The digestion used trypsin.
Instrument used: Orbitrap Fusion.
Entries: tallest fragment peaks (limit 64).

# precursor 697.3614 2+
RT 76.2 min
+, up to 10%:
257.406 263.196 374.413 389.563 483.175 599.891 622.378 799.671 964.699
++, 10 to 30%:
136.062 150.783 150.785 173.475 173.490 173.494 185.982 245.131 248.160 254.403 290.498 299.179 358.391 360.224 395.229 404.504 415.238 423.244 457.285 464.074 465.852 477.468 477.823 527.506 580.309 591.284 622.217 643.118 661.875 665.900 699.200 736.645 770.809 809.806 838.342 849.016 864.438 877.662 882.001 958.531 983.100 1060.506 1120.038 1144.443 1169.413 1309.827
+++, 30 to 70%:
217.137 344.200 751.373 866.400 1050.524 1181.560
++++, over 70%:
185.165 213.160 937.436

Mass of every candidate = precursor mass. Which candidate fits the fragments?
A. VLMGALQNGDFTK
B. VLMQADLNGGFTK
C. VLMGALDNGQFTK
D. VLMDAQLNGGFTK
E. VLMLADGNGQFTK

E, peptide VLMLADGNGQFTK.

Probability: 99%
Peaks accounted for:
y2	248.160
y3	395.229
y5	580.309
y7	751.373
y8	866.400
y9	937.436
y10	1050.524
y11	1181.560
y11 2+	591.284
b2	213.160
b3	344.200
b4	457.285
a2	185.165
internal LM-CO	217.137
internal LM	245.131